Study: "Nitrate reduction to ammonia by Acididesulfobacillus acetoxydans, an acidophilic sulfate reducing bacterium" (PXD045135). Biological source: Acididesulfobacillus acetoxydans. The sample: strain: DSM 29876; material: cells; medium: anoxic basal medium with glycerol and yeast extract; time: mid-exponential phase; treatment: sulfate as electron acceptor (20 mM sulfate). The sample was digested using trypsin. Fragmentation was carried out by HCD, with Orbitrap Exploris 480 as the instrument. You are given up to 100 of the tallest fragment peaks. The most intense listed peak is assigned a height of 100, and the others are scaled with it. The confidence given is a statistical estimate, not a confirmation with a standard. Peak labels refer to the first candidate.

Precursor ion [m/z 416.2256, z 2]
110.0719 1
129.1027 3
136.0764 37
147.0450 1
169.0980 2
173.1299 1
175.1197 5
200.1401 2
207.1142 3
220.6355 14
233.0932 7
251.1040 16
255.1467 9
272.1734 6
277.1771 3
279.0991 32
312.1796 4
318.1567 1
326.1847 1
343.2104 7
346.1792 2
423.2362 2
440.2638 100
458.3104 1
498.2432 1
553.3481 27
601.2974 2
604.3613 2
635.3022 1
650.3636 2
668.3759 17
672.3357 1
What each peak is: 175.12 [y(1) +R]; 272.17 [y(2) +P]; 343.21 [y(3) +A]; 440.26 [y(4) +P]; 220.64 [y(4)++]; 553.35 [y(5) +L]; 277.18 [y(5)++]; 668.38 [y(6) +D]; 279.10 [b(2) +YD]; 255.15 [y(2)-NH3]; 326.18 [y(3)-NH3]; 423.24 [y(4)-NH3]; 650.36 [y(6)-H2O]; 251.10 [a(2)]; 169.10 [int. PA]; 136.08 [immonium Y]
Sequences that fit:
1) YDLPAPR | confident, 99%
Modifications: none
Molecular formula: C38H58N10O11
Calculated monoisotopic mass: 830.4287 Da
Intensity explained: 89%
Source protein: Electron transfer flavoprotein subunit beta (DEACI_0459, A0A8S0X370)
Residues: 223-229
Organism: Acididesulfobacillus acetoxydans
Measured neutral mass: 830.437 Da
Residues whose order the peaks leave open: none
Likely co-fragmented peptide: SLREDALKLHADHR, 4+, precursor 415.98. Ions: 312.18 [y(2)]; 498.24 [y(4)]; 601.30 [b(5)]; 635.30 [y(5)]; 672.34 [b(6)]